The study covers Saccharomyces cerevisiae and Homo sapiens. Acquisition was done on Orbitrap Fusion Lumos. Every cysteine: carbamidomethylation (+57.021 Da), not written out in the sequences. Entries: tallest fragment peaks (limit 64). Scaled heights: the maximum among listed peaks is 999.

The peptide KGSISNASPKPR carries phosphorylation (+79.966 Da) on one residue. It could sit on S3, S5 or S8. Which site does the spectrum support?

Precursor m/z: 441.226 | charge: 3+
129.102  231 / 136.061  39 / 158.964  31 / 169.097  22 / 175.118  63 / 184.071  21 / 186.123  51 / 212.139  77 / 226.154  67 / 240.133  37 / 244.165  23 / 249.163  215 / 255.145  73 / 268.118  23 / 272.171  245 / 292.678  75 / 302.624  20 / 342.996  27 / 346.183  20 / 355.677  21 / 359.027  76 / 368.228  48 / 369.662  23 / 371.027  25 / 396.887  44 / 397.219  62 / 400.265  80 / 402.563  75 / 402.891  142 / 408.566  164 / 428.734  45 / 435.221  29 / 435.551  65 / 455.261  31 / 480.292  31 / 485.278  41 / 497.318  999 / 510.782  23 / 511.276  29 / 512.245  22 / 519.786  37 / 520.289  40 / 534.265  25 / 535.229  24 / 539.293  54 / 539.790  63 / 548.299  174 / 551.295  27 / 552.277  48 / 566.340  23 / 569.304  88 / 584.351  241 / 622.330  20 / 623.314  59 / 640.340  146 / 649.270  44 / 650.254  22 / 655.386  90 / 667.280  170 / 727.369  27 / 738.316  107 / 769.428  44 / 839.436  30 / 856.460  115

The peptide is KGS[Phospho]ISNASPKPR; the site is S3. The evidence from y8++ at 428.734, y9++ at 485.278 and y8 at 856.460 fits S3 and not S5. Modification at S3 explains y5 at 584.351, b6 at 667.280 and y8 at 856.460; modification at S8 does not.

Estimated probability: 0.99
Fragment annotation:
169.097  b2-NH3
175.118  y1
186.123  b2
226.154  int. PK
249.163  y4++
255.145  b3-H3PO4
268.118  b5-H2O++
272.171  y2
292.678  y5++
368.228  b4-H3PO4
369.662  b7++
400.265  y3
408.566  p-H3PO4+++
428.734  y8++
435.221  p-H2O+++
435.551  p-NH3+++
455.261  b5-H3PO4
480.292  y4-NH3
485.278  y9++
497.318  y4
519.786  y10-H3PO4++
520.289  y10-H3PO4++ isotope
535.229  b5-H2O
548.299  y11-H3PO4++
566.340  y5-H2O
569.304  b6-H3PO4
584.351  y5
640.340  b7-H3PO4
649.270  b6-H2O
650.254  b6-NH3
655.386  y6
667.280  b6
727.369  b8-H3PO4
738.316  b7
769.428  y7
839.436  y8-NH3
856.460  y8